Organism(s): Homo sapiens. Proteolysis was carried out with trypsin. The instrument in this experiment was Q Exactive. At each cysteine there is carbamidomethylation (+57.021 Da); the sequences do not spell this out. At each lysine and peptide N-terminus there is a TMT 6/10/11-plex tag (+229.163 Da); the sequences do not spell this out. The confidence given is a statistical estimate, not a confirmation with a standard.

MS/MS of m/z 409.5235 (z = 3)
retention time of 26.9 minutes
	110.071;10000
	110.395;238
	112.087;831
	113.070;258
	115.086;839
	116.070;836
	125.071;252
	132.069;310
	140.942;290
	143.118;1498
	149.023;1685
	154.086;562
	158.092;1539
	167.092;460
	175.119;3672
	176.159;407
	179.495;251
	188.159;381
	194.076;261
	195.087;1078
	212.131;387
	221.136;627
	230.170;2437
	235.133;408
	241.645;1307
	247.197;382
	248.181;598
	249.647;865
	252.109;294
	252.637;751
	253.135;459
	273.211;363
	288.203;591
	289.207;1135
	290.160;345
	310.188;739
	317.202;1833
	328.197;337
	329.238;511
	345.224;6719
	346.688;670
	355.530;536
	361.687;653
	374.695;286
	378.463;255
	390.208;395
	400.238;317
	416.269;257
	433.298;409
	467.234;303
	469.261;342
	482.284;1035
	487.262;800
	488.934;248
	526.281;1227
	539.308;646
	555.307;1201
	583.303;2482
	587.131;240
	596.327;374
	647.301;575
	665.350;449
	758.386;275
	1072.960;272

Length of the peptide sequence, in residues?
9 residues long.

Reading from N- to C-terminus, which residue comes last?
R (arginine).

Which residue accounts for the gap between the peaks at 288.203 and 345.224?
It works out to 57.021, which fits glycine (G) (residue mass 57.021).

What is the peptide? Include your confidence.
SM(ox)S(ph)GGHGLR
How sure: high, 95%

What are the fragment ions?
110.07 -> H immonium, 345.22 -> y3, 175.12 -> y1, 230.17 -> whole tag, 317.20 -> b1, 158.09 -> y1-NH3, 241.65 -> y4++, 289.21 -> a1, 195.09 -> int(GH), 482.28 -> y4, 112.09 -> R-NH3 immonium, 539.31 -> y5, 288.20 -> y2, 647.30 -> b5-H3PO4, 167.09 -> int(GH-CO), 665.35 -> y7-H3PO4, 596.33 -> y6, 328.20 -> y3-NH3, 400.24 -> b2-CH4SO, 252.11 -> int(GGH)

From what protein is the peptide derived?
Tuberin (TSC2, P49815), residues 1130 to 1138.